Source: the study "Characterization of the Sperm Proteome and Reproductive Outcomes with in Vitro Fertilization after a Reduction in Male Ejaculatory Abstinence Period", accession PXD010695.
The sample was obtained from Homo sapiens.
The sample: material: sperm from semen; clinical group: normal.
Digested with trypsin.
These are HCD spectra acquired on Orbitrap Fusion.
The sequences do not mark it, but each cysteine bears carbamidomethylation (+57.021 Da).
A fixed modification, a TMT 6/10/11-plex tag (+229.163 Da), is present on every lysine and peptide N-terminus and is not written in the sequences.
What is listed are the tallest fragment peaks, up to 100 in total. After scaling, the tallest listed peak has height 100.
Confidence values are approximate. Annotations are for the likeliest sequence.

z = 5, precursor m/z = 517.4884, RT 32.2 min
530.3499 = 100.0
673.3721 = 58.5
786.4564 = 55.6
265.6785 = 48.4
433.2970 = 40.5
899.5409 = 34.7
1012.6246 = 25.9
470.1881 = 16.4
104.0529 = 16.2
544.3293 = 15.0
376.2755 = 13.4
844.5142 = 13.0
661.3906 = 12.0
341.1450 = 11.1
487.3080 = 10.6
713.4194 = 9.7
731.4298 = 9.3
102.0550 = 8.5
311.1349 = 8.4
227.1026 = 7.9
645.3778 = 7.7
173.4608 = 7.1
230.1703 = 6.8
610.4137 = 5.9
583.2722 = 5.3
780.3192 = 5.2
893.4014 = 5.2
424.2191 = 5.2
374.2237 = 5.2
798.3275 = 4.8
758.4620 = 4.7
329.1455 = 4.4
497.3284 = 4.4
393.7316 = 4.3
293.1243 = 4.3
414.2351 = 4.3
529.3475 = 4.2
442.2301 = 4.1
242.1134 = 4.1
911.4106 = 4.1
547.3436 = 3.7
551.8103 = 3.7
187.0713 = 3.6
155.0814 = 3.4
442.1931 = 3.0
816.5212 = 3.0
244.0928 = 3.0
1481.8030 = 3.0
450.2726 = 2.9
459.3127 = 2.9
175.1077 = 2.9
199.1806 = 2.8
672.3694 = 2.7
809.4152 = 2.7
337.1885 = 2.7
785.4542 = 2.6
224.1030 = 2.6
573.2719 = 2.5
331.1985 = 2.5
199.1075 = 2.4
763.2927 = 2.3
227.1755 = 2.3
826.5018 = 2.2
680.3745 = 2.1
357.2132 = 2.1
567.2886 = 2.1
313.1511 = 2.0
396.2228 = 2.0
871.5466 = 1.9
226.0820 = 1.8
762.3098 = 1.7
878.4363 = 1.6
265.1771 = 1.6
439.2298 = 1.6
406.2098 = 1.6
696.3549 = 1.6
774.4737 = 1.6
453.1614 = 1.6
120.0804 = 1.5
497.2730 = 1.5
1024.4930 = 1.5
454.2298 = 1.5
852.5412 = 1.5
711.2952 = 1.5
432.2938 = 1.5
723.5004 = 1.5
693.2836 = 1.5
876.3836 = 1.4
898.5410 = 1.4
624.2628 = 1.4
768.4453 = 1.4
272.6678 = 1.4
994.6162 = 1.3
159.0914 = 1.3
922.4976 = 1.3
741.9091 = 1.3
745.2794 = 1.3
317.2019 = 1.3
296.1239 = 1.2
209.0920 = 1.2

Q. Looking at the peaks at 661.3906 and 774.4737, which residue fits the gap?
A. Observed 113.0831, residue mass 113.0841, matched to leucine or isoleucine (L/I).

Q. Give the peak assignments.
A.
ion	m/z
y1 +K	376.2755
y2 +G	433.2970
y3 +P	530.3499
y3++	265.6785
y4 +M	661.3906
y4++	331.1985
y5 +I	774.4737
y9++	551.8103
b1 +S	317.2019
b2 +G	374.2237
b3 +L	487.3080
b4 +G	544.3293
b5 +E	673.3721
b6 +L	786.4564
b7 +I	899.5409
b8 +L	1012.6246
b12	1481.8030
b6-H2O	768.4453
b8-H2O	994.6162
a3	459.3127
a5	645.3778
a6	758.4620
a7	871.5466
int(PG)	155.0814
int(GE)	187.0713
int(PE-CO)	199.1075
int(LI-CO)	199.1806
int(PE-H2O)	209.0920
int(PGS-H2O)	224.1030
int(EN-H2O)	226.0820
int(PE)	227.1026
int(LI)	227.1755
int(PGS)	242.1134
int(EN)	244.0928
int(PGSS)	329.1455
int(PEN)	341.1450
int(PGSSI)	442.2301
int(LPEN)	454.2298
int(PENE)	470.1881
int(PGSSIM)	573.2719
int(PENEPG)	624.2628
Imm-E	102.0550
Imm-M	104.0529
whole tag	230.1703

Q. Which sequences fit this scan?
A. SGLGELILPENEPGSSIMPGK
Assignment confidence: 0.99
Other possibilities: nothing close

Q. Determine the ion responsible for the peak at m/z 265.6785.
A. m/z 265.6785 is y3++: the last 3 residues (PGK), charge 2+.

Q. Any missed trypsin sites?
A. Count: 0.

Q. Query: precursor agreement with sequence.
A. That is an error of +1.0 ppm, since the calculated m/z is 517.4879.

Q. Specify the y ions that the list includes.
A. y1, y2, y3, y4, y5 and y9.